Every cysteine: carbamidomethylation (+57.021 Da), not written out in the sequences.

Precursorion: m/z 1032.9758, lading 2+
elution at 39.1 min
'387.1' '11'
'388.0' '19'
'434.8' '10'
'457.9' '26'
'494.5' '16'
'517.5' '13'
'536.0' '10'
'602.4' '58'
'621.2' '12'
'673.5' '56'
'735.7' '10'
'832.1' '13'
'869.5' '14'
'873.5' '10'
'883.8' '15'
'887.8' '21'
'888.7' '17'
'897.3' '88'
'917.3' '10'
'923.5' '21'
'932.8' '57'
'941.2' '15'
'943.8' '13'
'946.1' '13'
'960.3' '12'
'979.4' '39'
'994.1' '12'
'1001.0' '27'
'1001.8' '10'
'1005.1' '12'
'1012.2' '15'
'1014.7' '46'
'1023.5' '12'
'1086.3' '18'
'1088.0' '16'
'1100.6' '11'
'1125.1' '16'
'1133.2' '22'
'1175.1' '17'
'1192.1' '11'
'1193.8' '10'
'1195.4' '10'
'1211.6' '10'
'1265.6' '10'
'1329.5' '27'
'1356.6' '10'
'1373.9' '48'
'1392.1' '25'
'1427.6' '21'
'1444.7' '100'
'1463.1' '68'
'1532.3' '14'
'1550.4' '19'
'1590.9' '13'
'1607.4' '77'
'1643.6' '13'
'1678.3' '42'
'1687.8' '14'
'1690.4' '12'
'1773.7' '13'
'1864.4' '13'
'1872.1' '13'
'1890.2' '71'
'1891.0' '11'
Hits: {"TVAWYDNEM[Dioxidation]SYASQLVR": "good"}
Elemental formula: C90H133N23O31S | Calculated monoisotopic mass: 2063.9259 Da | From protein: Glyceraldehyde-3-phosphate dehydrogenase (C8U37_105161, A0A2T5IN64) | Residues: 309-325 | Species: Trichococcus patagoniensis | Order not shown by the fragments: T1-V2, N7-E8, S10-Y11, L15-R17
Peak identities:
- 387.1: y3+
- 457.9: b4+
- 602.4: y5+
- 621.2: b5+
- 673.5: y6+
- 832.1: b7-H2O+
- 897.3: y14++
- 923.5: y8+
- 932.8: y15++
- 979.4: b8+
- 1086.3: y9+
- 1329.5: y11+
- 1444.7: y12+
- 1463.1: b12+
- 1532.3: b13-H2O+
- 1550.4: b13+
- 1607.4: y13+
- 1678.3: b14+
- 1773.7: b15-H2O+
- 1864.4: y15+

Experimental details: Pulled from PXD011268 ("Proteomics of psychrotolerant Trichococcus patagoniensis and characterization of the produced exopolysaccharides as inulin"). In terms of species, the sample is from Trichococcus patagoniensis. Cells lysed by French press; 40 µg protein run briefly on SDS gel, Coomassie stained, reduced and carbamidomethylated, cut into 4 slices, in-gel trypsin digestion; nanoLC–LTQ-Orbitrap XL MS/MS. Conditions of this sample: strain: DSM 18806T; material: cells; treatment: growth at 30 °C; extract: French press lysate, in-gel tryptic digest; fraction: gel slice c. The peptides result from digestion with trypsin. The experiment used CID for fragmentation. Fragment tolerance: 0.5 m/z.